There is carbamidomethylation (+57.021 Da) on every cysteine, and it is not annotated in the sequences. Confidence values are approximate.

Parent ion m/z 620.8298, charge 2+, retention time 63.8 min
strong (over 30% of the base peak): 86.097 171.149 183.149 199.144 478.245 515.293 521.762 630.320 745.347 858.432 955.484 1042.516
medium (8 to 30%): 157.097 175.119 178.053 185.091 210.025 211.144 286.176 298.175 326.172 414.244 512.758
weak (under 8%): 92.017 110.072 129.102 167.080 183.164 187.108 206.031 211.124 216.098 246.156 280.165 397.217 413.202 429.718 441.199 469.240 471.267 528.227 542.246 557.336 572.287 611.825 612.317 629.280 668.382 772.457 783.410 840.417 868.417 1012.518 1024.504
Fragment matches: y(1)+ +R at 175.119; y(2)+ +A at 246.156; y(4)+ +PA at 414.244; y(5)+ +T at 515.293; y(6)+ +D at 630.320; y(7)+ +D at 745.347; y(8)+ +I at 858.432; y(8)++ at 429.718; y(9)+ +P at 955.484; y(9)++ at 478.245; y(10)+ +S at 1042.516; y(10)++ at 521.762; b(2)+ +VV at 199.144; b(3)+ +S at 286.176; y(4)-NH3+ at 397.217; y(8)-H2O+ at 840.417; y(9)-H2O++ at 469.240; y(10)-H2O+ at 1024.504; y(10)-H2O++ at 512.758; a(2)+ at 171.149; prec-H2O++ at 611.825; prec-NH3++ at 612.317; SP-CO internal at 157.097; SP-H2O internal at 167.080; PI-CO internal at 183.149; SP internal at 185.091; VS internal at 187.108; PI internal at 211.144; SPI-H2O internal at 280.165; SPI internal at 298.175; PID internal at 326.172; SPID internal at 413.202; PIDD internal at 441.199; PIDDT internal at 542.246; L/I immonium at 86.097
Peptide call: VVSPIDDTPAAR, 0.99
Modified residues: none
Elemental formula: C53H89N15O19
Precursor mass error: -0.7 ppm
Share of listed intensity explained: 93%
Bond coverage: 9 of 11
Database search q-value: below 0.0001
From protein: Probable carboxyl-terminal protease (PA5134, Q9HU50)
Position in protein: 120-131
Species: Pseudomonas aeruginosa
Measured neutral mass: 1239.645 Da
Stretches of unproven order: P9-A10

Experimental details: The sample derives from Pseudomonas aeruginosa PAO1. Sample conditions: strain: PAO1; material: cell lysate; medium: iron-starvation medium. The digesting enzyme was trypsin. Instrument of acquisition: Q Exactive.